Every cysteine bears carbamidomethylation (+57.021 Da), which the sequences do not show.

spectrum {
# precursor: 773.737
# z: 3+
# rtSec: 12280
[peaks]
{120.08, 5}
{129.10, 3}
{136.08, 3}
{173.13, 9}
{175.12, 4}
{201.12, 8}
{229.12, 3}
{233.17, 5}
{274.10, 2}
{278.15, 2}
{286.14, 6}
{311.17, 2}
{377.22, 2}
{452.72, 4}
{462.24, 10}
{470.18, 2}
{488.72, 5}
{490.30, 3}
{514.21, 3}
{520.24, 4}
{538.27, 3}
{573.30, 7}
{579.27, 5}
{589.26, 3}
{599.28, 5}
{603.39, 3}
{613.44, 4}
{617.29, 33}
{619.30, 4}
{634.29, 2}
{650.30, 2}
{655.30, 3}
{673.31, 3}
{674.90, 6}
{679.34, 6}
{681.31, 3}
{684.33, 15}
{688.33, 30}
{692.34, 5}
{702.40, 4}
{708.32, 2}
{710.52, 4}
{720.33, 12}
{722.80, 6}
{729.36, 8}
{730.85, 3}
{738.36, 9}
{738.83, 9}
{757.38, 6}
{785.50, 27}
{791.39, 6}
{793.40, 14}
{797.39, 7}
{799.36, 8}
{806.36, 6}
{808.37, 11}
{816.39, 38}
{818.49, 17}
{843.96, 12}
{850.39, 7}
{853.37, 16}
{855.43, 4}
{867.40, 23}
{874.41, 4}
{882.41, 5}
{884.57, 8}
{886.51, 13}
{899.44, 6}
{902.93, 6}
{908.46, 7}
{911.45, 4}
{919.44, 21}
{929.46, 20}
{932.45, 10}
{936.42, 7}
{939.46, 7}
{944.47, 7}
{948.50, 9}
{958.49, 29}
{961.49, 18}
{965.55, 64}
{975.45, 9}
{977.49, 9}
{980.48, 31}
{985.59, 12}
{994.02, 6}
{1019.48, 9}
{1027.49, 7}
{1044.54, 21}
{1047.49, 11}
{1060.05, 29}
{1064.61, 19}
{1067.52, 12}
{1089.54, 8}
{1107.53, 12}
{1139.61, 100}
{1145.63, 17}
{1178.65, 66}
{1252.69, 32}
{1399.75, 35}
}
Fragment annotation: 175.12 -> y1, 520.24 -> y4, 617.29 -> y5, 688.33 -> y6, 816.39 -> y7, 929.46 -> y8, 1139.61 -> y10, 1252.69 -> y11, 1399.75 -> y12, 1060.05 -> y18^2, 201.12 -> b2, 1067.52 -> b9, 599.28 -> y5-H2O, 799.36 -> y7-NH3, 911.45 -> y8-H2O, 173.13 -> a2, 120.08 -> imm. F
Putative peptide: TVLEENPHFLPLLQAPSEER 99%
Mods: none; Chemical formula: C104H163N27O33; Monoisotopic mass: 2318.1907 Da; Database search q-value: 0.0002; Protein's organism: Toxoplasma gondii; Observed mass: 2318.189 Da

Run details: The study covers Homo sapiens and Toxoplasma gondii RH. The study tests whether the transcription factors AP2XII-1 and AP2XI-2 repress merozoite genes in Toxoplasma tachyzoites. Human fibroblasts were infected with an RH strain in which both factors carry auxin-inducible degrons. The cells were treated with indole-3-acetic acid for 24, 32 or 48 h or mock-treated, and whole-proteome changes were measured in three biological replicates per condition. Cleavage enzyme: trypsin. For these measurements the instrument was Q Exactive HF.